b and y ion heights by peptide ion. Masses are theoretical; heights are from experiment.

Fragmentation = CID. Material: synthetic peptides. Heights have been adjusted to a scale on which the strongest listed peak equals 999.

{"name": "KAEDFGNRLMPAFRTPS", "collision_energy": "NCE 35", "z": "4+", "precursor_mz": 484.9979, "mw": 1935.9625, "mz_values": [581.787, 388.194, 388.208, 607.320, 665.832, 516.267, 420.545, 444.209, 444.224, 775.410, 578.963, 460.251, 536.937, 304.150, 304.164, 678.357, 545.280, 673.854, 579.951, 603.630, 611.314, 498.594, 453.729, 493.247, 747.388, 588.321, 630.314, 459.725, 645.343, 203.103, 648.299, 344.514, 296.142, 306.819, 739.366, 510.271, 324.653, 329.182, 200.139, 869.422, 867.941, 762.342, 1031.527, 817.417, 165.095, 918.443, 916.467, 906.450], "intensity_values": [999, 766, 766, 437, 297, 286, 242, 228, 228, 116, 116, 100, 93, 87, 87, 84, 82, 57, 54, 37, 35, 34, 27, 24, 22, 17, 14, 14, 13, 13, 9, 9, 7, 6, 5, 5, 4, 4, 3, 2, 2, 1, 1, 1, 1, 1, 1, 1], "assignment": ["b10++", "b10+++", "y7++", "y5", "b12++", "b9++", "b11+++", "b4", "b12+++", "y7", "b15+++", "y4", "y14+++", "y3", "y5++", "y6", "b14+++", "y12++", "y15+++", "y16+++", "b16+++", "y13+++", "y8++", "b13+++", "y13++", "y10++", "b11++", "b8++", "y11++", "y2", "b6", "b9+++", "b5++", "b8+++", "b13++", "y9++", "b6++", "b3", "b2", "y15++", "b15++", "b7", "b9", "b14++", "b3++", "b8", "b16++", "y8"]}

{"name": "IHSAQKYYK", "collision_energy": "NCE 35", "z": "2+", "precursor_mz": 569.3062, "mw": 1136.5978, "mz_values": [887.462, 512.764, 251.150, 537.278, 991.500, 800.430, 496.253, 473.239, 338.182, 310.176, 729.393, 828.436, 601.334, 665.373, 444.235, 409.219, 333.190, 1024.521, 205.113, 301.171, 269.143], "intensity_values": [999, 485, 458, 352, 138, 123, 118, 106, 62, 57, 49, 46, 40, 33, 30, 19, 12, 10, 8, 6, 4], "assignment": ["y7", "y8++", "b2", "b5", "b8", "y6", "b8++", "y3", "b3", "y2", "y5", "b7", "y4", "b6", "y7++", "b4", "b6++", "y8", "b4++", "y4++", "b5++"]}

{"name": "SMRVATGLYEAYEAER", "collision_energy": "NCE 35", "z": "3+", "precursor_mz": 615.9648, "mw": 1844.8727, "mz_values": [590.295, 667.305, 554.776, 738.342, 771.867, 736.348, 736.357, 671.827, 504.241, 836.388, 867.384, 375.181, 375.199, 490.255, 816.440, 515.727, 600.780, 304.162, 545.286, 572.269, 703.356, 408.723, 814.407, 979.503, 434.196, 646.334, 1030.448, 651.304, 334.156, 1179.583, 474.249, 1108.546, 686.823, 175.119, 323.671, 219.080, 273.147, 879.928, 352.181, 188.094, 188.103, 1342.646, 1143.532], "intensity_values": [999, 564, 524, 360, 261, 256, 256, 239, 230, 217, 192, 189, 189, 172, 171, 163, 136, 105, 79, 79, 78, 73, 72, 62, 60, 50, 45, 41, 39, 30, 23, 23, 19, 15, 13, 12, 10, 5, 3, 2, 2, 2, 1], "assignment": ["b11++", "y5", "b10++", "y6", "b14++", "b13++", "y13++", "b12++", "y4", "b15++", "y7", "b3", "y3", "b9++", "b8", "y8++", "y10++", "y2", "b5", "y9++", "b7", "b8++", "y14++", "b9", "y7++", "b6", "y8", "y11++", "y5++", "b11", "b4", "b10", "y12++", "y1", "b6++", "b2", "b5++", "y15++", "b7++", "b3++", "y3++", "b12", "y9"]}

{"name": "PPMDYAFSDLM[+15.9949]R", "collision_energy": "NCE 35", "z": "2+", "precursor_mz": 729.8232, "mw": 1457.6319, "mz_values": [1024.408, 1018.466, 441.180, 681.297, 435.238, 637.297, 784.366, 855.403, 1133.493, 675.281, 1264.534, 604.244, 822.349, 1361.586, 550.265, 326.153, 1137.492, 1284.527, 909.381, 632.770, 509.737, 322.154, 567.250, 428.205], "intensity_values": [999, 718, 706, 683, 454, 355, 347, 313, 266, 184, 144, 131, 128, 94, 72, 54, 41, 38, 28, 19, 12, 12, 8, 5], "assignment": ["b9", "y8", "b4", "y11++", "y3", "y5", "y6", "y7", "y9", "b6", "y10", "b5", "b7", "y11", "y4", "b3", "b10", "b11", "b8", "y10++", "y8++", "y2", "y9++", "y7++"]}

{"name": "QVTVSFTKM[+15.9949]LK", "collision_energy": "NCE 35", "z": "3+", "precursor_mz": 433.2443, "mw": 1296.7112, "mz_values": [535.799, 485.276, 636.375, 392.225, 435.741, 576.310, 318.691, 407.232, 585.334, 228.134, 260.197, 147.113, 783.443, 268.167, 870.475, 329.182, 446.250, 662.351, 763.398, 204.120, 515.282, 891.493, 1038.529, 969.544], "intensity_values": [999, 260, 166, 146, 128, 113, 98, 82, 62, 40, 30, 29, 20, 18, 16, 14, 7, 5, 3, 3, 3, 2, 1, 1], "assignment": ["y9++", "y8++", "y5", "y6++", "y7++", "b10++", "y5++", "y3", "y10++", "b2", "y2", "y1", "y6", "y4++", "y7", "b3", "b8++", "b6", "b7", "y3++", "b5", "b8", "b9", "y8"]}

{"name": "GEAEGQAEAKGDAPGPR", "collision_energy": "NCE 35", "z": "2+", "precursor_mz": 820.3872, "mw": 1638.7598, "mz_values": [497.283, 1143.491, 669.331, 727.355, 868.464, 1068.543, 627.315, 997.506, 797.426, 426.246, 691.837, 1214.528, 1253.623, 843.348, 772.311, 612.310, 1196.602, 643.268, 1028.464, 971.443, 572.231, 572.249, 598.805, 258.108, 387.151, 329.193, 272.172, 534.775, 791.876, 1382.666, 434.735, 1368.603, 444.173, 1453.703, 1311.581, 399.217, 1465.655, 656.294, 733.331, 684.805, 486.225], "intensity_values": [999, 644, 412, 394, 363, 304, 283, 268, 231, 171, 102, 90, 89, 57, 54, 52, 41, 40, 38, 37, 25, 25, 24, 22, 22, 21, 19, 18, 16, 12, 8, 7, 6, 5, 4, 4, 3, 3, 2, 1, 1], "assignment": ["y5", "b12", "y7", "y15++", "y9", "y11", "y13++", "y10", "y8", "y4", "y14++", "b13", "y13", "b9", "b8", "y6", "y12", "b7", "b11", "b10", "b6", "b12++", "y12++", "b3", "b4", "y3", "y2", "y11++", "y16++", "y14", "y9++", "b15", "b5", "y15", "b14", "y8++", "b16", "b14++", "b16++", "b15++", "b10++"]}

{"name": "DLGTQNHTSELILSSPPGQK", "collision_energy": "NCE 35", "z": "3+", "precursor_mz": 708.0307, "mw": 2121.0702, "mz_values": [655.323, 526.298, 755.381, 613.330, 700.362, 598.781, 813.446, 798.897, 988.490, 711.865, 1196.554, 868.452, 747.402, 1309.638, 463.769, 926.531, 584.832, 542.239, 924.460, 407.227, 629.289, 1083.470, 429.246, 387.187, 847.423, 628.348, 918.976, 678.872, 947.487, 766.348, 332.193, 804.423, 515.246, 307.169, 229.118, 275.171, 263.653, 1168.657, 1422.722, 434.201, 286.140, 215.126, 1039.615, 1509.754, 1596.786], "intensity_values": [999, 817, 640, 507, 475, 472, 360, 291, 144, 135, 82, 80, 55, 54, 49, 46, 43, 42, 42, 31, 28, 27, 24, 23, 23, 21, 20, 19, 17, 16, 11, 11, 9, 8, 6, 5, 5, 4, 4, 4, 3, 3, 2, 1, 1], "assignment": ["b12++", "y5", "b14++", "y6", "y7", "b11++", "y8", "b15++", "b19++", "b13++", "b11", "y16++", "y14++", "b12", "y9++", "y9", "y11++", "b10++", "b18++", "y8++", "b6", "b10", "y4", "b4", "b16++", "y12++", "y17++", "y13++", "y18++", "b7", "y3", "y15++", "b5", "y6++", "b2", "y2", "y5++", "y11", "b13", "b8++", "b3", "y4++", "y10", "b14", "b15"]}

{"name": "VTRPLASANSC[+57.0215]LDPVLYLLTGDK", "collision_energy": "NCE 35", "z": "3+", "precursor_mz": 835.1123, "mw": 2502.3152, "mz_values": [693.346, 1118.646, 797.413, 559.826, 1233.672, 635.832, 809.440, 791.406, 929.480, 579.290, 922.524, 1042.564, 646.377, 1346.757, 1385.684, 986.022, 638.398, 910.510, 1093.088, 420.209, 796.468, 533.293, 617.340, 847.948, 1270.657, 725.430, 1179.112, 997.543, 499.275, 567.361, 1021.593, 673.882, 319.161, 741.872, 968.988, 1152.107, 1121.599, 933.469, 1157.573, 854.435, 1506.787, 1074.056, 357.224, 889.953, 1025.530, 455.759, 398.737, 1593.819, 363.219, 267.150, 1482.737, 1707.862, 405.224, 454.277, 1694.889, 284.184], "intensity_values": [999, 732, 564, 521, 440, 427, 365, 302, 264, 259, 245, 241, 232, 186, 185, 143, 130, 130, 129, 118, 112, 108, 92, 82, 75, 72, 72, 70, 60, 60, 54, 53, 51, 46, 45, 43, 40, 40, 40, 39, 37, 33, 27, 26, 21, 14, 13, 9, 9, 4, 4, 3, 3, 3, 2, 1], "assignment": ["b13++", "y10", "y14++", "y10++", "y11", "b12++", "y7", "b15++", "b17++", "b11++", "y8", "b19++", "y6", "y12", "b13", "b18++", "b6", "b9", "b20++", "y4", "b8", "y5", "y11++", "b16++", "b12", "b7", "b22++", "b10", "b10++", "b5", "y9", "y12++", "y3", "b14++", "y18++", "y21++", "b21++", "y17++", "b11", "y15++", "y13", "y20++", "b3", "y16++", "y19++", "b9++", "b8++", "y14", "b7++", "y5++", "b14", "y15", "y7++", "b4", "b16", "b5++"]}

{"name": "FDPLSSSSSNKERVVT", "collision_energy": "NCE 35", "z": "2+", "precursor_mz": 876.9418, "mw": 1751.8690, "mz_values": [745.894, 817.413, 767.878, 803.408, 1280.644, 718.344, 1193.612, 640.826, 1106.580, 1019.548, 845.484, 474.303, 932.516, 603.346, 560.271, 731.441, 1279.580, 697.368, 473.239, 647.304, 734.336, 360.155, 1150.537, 1022.443, 821.368, 597.310, 1490.781, 1393.728, 908.400, 510.278, 466.762, 1435.681, 318.202, 263.103, 1534.750, 553.794, 1605.808, 1633.818], "intensity_values": [999, 340, 117, 97, 95, 91, 68, 56, 53, 49, 45, 33, 32, 32, 27, 23, 18, 15, 15, 14, 12, 10, 9, 8, 8, 7, 7, 6, 4, 2, 2, 2, 1, 1, 1, 1, 1, 1], "assignment": ["y14++", "b15++", "b14++", "y15++", "y12", "b13++", "y11", "y12++", "y10", "y9", "y7", "y4", "y8", "y5", "b5", "y6", "b12", "y13++", "b4", "b6", "b7", "b3", "b11", "b10", "b8", "y11++", "y14", "y13", "b9", "y9++", "y8++", "b13", "y3", "b2", "b14", "y10++", "y15", "b15"]}

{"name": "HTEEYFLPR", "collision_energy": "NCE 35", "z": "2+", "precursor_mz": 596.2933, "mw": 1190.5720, "mz_values": [953.473, 1054.520, 239.114, 695.388, 824.430, 532.324, 920.415, 272.172, 497.199, 385.256, 807.331, 660.262, 368.156, 1017.468, 527.764, 175.119, 404.169, 477.240], "intensity_values": [999, 708, 334, 304, 259, 158, 148, 145, 128, 121, 74, 64, 25, 19, 15, 12, 2, 1], "assignment": ["y7", "y8", "b2", "y5", "y6", "y4", "b7", "y2", "b4", "y3", "b6", "b5", "b3", "b8", "y8++", "y1", "b6++", "y7++"]}

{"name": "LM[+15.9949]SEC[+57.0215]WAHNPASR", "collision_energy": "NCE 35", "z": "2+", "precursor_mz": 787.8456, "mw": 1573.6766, "mz_values": [430.241, 544.284, 681.343, 657.786, 1145.450, 752.380, 1031.407, 938.459, 1098.490, 1314.564, 731.304, 614.270, 549.749, 1400.572, 1227.532, 894.348, 1313.540, 333.188, 262.151, 823.311, 700.790, 261.127, 477.201, 348.159, 657.274, 573.229, 1242.503, 637.232, 341.175, 621.755, 516.207, 469.733, 376.694], "intensity_values": [999, 909, 875, 685, 663, 634, 408, 343, 317, 316, 162, 111, 91, 77, 76, 74, 60, 47, 45, 42, 34, 33, 30, 25, 22, 19, 18, 17, 14, 13, 11, 6, 4], "assignment": ["y4", "y5", "y6", "y11++", "b9", "y7", "b8", "y8", "y9", "y11", "y12++", "y10++", "y9++", "b12", "y10", "b7", "b11", "y3", "y2", "b6", "b12++", "b2", "b4", "b3", "b11++", "b9++", "b10", "b5", "y6++", "b10++", "b8++", "y8++", "y7++"]}

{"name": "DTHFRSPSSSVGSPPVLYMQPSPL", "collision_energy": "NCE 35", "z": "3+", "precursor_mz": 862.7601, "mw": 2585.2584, "mz_values": [1087.520, 1179.563, 673.310, 819.897, 1023.491, 835.402, 413.239, 1241.660, 629.794, 841.395, 770.363, 948.486, 876.439, 1015.459, 957.971, 1047.554, 1345.613, 672.339, 1328.692, 601.283, 657.310, 1136.047, 721.837, 1385.713, 551.749, 541.298, 1102.491, 1201.560, 501.209, 744.342, 1144.607, 316.187, 928.427, 508.233, 421.201, 1043.536, 329.159, 354.141, 1258.581, 1185.599, 251.108, 1539.719, 1638.787, 1571.814, 1484.782], "intensity_values": [999, 980, 351, 213, 183, 154, 132, 127, 122, 112, 101, 95, 91, 82, 80, 50, 48, 37, 37, 35, 33, 29, 29, 26, 26, 25, 24, 17, 16, 15, 14, 13, 11, 11, 9, 8, 8, 5, 5, 4, 3, 2, 2, 2, 1], "assignment": ["b20++", "b22++", "b13++", "b16++", "b19++", "y7", "y4", "y11", "b12++", "b7", "b15++", "y8", "b17++", "b9", "b18++", "y9", "b13", "y6", "y12", "b11++", "b5", "b21++", "b14++", "y13", "b10++", "y5", "b10", "b11", "b4", "b6", "y10", "y3", "b8", "b9++", "b7++", "y20++", "b5++", "b3", "b12", "y22++", "b4++", "b15", "b16", "y15", "y14"]}

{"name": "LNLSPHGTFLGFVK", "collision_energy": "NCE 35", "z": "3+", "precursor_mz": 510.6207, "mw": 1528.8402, "mz_values": [651.864, 708.885, 551.806, 595.322, 642.840, 228.134, 503.279, 341.218, 450.271, 868.493, 710.424, 393.250, 563.355, 331.685, 434.750, 484.253, 410.719, 428.250, 692.375, 1102.604, 811.471, 355.715, 282.181, 360.195, 1005.552, 246.181, 662.362, 967.500, 525.303, 1189.636, 147.113, 1137.605, 406.239, 1284.674, 1080.584, 820.431], "intensity_values": [999, 444, 344, 285, 212, 139, 114, 38, 26, 23, 19, 18, 13, 10, 9, 8, 7, 7, 7, 4, 4, 3, 2, 2, 2, 1, 1, 1, 1, 1, 1, 1, 1, 1, 1, 1], "assignment": ["y12++", "y13++", "y10++", "y11++", "b12++", "b2", "y9++", "b3", "y4", "y8", "y6", "y3", "y5", "b6++", "y8++", "b9++", "b8++", "b4", "b13++", "y10", "y7", "y6++", "y5++", "b7++", "y9", "y2", "b6", "b9", "b5", "y11", "y1", "b11", "y7++", "b12", "b10", "b8"]}

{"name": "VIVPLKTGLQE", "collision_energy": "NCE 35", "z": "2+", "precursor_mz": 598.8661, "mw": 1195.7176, "mz_values": [885.504, 492.790, 443.256, 312.228, 984.572, 213.160, 525.340, 675.367, 921.613, 1049.672, 547.272, 788.451, 522.365, 276.119, 650.460, 751.508, 808.529, 409.281, 389.203, 446.225, 549.332, 338.187, 461.310, 394.729, 1097.656, 376.257], "intensity_values": [999, 494, 381, 278, 179, 137, 37, 31, 29, 21, 19, 15, 13, 9, 8, 7, 5, 4, 4, 3, 3, 2, 2, 1, 1, 1], "assignment": ["y8", "y9++", "y8++", "b3", "y9", "b2", "b10++", "y6", "b9", "b10", "y5", "y7", "b5", "y2", "b6", "b7", "b8", "b4", "y3", "y4", "y10++", "y6++", "b9++", "y7++", "y10", "b7++"]}